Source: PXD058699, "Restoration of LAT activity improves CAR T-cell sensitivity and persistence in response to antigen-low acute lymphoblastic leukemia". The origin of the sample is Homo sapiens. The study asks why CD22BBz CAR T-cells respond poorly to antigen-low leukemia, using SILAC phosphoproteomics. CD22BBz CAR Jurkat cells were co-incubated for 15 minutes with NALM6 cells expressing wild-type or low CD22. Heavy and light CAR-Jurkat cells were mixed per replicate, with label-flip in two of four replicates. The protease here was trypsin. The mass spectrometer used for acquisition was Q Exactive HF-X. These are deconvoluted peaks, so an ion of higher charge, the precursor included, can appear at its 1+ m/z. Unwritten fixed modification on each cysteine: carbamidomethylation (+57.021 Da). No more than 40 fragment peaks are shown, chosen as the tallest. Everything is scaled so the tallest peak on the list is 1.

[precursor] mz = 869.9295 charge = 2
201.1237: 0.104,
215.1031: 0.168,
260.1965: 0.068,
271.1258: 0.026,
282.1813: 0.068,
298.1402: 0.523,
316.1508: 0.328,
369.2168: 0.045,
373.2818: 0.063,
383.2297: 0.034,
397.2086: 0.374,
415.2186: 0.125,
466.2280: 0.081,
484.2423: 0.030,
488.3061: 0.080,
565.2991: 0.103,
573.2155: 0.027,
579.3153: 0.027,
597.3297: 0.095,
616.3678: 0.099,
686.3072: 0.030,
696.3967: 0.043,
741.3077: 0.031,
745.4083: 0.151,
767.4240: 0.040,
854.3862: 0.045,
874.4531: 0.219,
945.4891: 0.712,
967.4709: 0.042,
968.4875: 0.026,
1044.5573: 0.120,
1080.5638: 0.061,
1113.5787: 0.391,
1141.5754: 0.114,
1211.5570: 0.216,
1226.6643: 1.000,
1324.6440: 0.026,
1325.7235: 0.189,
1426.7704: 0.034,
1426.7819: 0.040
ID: DVTVLS[Phospho]VAEEQDLLK 0.99
Elemental formula: C72H124N17O30P
Calculated monoisotopic mass: 1737.8438 Da
Source protein: Zinc finger protein 638 (ZNF638, Q14966)
Position in protein: 1662-1676
Taxon: Homo sapiens
Identified fragments:
| m/z | ion |
|---|---|
| 1226.6643 | y11-H3PO4 |
| 945.4891 | y8 |
| 298.1402 | b3-H2O |
| 1113.5787 | y10-H3PO4 |
| 397.2086 | b4-H2O |
| 316.1508 | b3 |
| 874.4531 | y7 |
| 1211.5570 | y10 |
| 1325.7235 | y12-H3PO4 |
| 215.1031 | b2 |
| 745.4083 | y6 |
| 415.2186 | b4 |
| 1044.5573 | y9 |
| 201.1237 | int(VT) |
| 616.3678 | y5 |
| 597.3297 | b6-H3PO4 |
| 488.3061 | y4 |
| 260.1965 | y2 |
| 373.2818 | y3 |
| 696.3967 | b7-H3PO4 |
| 1426.7819 | y13-H3PO4 |
| 767.4240 | b8-H3PO4 |
| 1324.6440 | y11 |